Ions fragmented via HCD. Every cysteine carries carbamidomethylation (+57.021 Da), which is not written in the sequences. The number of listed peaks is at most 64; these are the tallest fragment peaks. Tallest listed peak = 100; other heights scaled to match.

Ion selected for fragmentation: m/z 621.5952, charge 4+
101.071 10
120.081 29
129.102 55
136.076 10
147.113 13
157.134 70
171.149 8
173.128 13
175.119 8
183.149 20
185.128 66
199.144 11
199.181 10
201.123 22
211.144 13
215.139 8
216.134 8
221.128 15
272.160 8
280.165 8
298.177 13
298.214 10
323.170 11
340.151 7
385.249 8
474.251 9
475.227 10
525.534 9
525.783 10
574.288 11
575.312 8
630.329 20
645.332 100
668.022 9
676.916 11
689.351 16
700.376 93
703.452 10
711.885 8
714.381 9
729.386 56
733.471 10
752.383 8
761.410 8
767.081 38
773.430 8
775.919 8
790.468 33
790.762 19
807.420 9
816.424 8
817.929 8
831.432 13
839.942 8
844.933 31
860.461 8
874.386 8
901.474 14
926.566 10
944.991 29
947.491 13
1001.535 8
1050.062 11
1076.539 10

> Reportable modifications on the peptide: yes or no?
None to report.

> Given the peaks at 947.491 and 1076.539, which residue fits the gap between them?
Observed difference: 129.048. Matching residue: glutamate (E). Residue mass: 129.043.

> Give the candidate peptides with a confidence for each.
LALSPLSLGKENLAESSKPTAGGSR, confident, 99%

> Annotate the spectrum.
175.12 (y1), 645.33 (y7), 323.17 (y7²⁺), 773.43 (y8), 860.46 (y9), 947.49 (y10), 474.25 (y10²⁺), 1076.54 (y11), 574.29 (y12²⁺), 816.42 (y16²⁺), 844.93 (y17²⁺), 901.47 (y18²⁺), 944.99 (y19²⁺), 630.33 (y19³⁺), 1001.54 (y20²⁺), 668.02 (y20³⁺), 1050.06 (y21²⁺), 700.38 (y21³⁺), 729.39 (y22³⁺), 767.08 (y23³⁺), 790.76 (y24³⁺), 185.13 (b2), 298.21 (b3), 385.25 (b4), 807.42 (y16-H2O²⁺), 157.13 (a2), 173.13 (int(LS-CO)), 183.15 (int(PL-CO)), 201.12 (int(LS)), 211.14 (int(PL)), 216.13 (int(SK)), 272.16 (int(ALS)), 280.17 (int(LSP-H2O)), 298.18 (int(LSP))

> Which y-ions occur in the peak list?
y1, y7, y8, y9, y10, y11, y12, y16, y17, y18, y19, y20, y21, y22, y23 and y24.

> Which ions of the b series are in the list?
b2, b3 and b4.

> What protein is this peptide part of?
Centromere protein F (CENPF, P49454), residues 3020 to 3044.

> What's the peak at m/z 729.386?
The peak at m/z 729.386 comes from y22³⁺, that is, the last 22 residues (SPLSLGKENLAESSKPTAGGSR), charge 3+.